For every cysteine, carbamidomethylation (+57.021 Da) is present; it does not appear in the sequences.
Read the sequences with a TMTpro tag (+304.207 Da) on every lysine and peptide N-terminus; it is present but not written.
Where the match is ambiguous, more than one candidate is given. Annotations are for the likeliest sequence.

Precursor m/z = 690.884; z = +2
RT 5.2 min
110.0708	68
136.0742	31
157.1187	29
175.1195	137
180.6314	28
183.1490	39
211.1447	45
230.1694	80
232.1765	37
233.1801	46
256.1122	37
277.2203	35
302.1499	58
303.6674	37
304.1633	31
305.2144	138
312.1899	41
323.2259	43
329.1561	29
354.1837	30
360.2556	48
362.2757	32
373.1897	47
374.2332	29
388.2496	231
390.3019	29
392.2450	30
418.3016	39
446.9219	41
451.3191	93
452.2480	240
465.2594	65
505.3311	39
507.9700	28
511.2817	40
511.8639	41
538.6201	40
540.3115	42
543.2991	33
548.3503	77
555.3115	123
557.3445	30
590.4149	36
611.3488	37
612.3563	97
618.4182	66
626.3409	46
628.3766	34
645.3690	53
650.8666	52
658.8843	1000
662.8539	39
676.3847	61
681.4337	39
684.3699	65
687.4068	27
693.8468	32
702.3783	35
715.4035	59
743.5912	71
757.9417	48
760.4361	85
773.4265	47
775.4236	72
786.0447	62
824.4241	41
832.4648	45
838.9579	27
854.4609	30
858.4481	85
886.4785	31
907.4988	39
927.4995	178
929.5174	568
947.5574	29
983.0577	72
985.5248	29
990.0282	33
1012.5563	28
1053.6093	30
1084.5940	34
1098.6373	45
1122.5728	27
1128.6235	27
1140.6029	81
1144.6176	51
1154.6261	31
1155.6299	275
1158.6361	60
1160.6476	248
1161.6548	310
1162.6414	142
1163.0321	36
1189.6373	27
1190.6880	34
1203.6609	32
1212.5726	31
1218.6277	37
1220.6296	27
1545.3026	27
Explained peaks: {"175.1195": "y1", "557.3445": "y5", "628.3766": "y6", "832.4648": "y8", "929.5174": "y9", "465.2594": "y9++", "452.2480": "b1", "824.4241": "b5", "540.3115": "y5-NH3", "611.3488": "y6-NH3", "658.8843": "precursor-CH4SO++", "305.2144": "tag ion"}
Candidates, best first: {"M[+15.9949]PGFAPLTAR": "very high"}
Modifications: oxidation on M1
Molecular formula: C56[13C]7H102N14[15N]2O16S
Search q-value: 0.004
Species: Homo sapiens
Neutral mass: 1379.753 Da
Peptide ends: one end was not made by the enzyme

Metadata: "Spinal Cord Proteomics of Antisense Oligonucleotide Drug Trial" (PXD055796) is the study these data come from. Sample organism: Homo sapiens. The proteins had been digested by trypsin. Which instrument and fragmentation? Orbitrap Astral and HCD.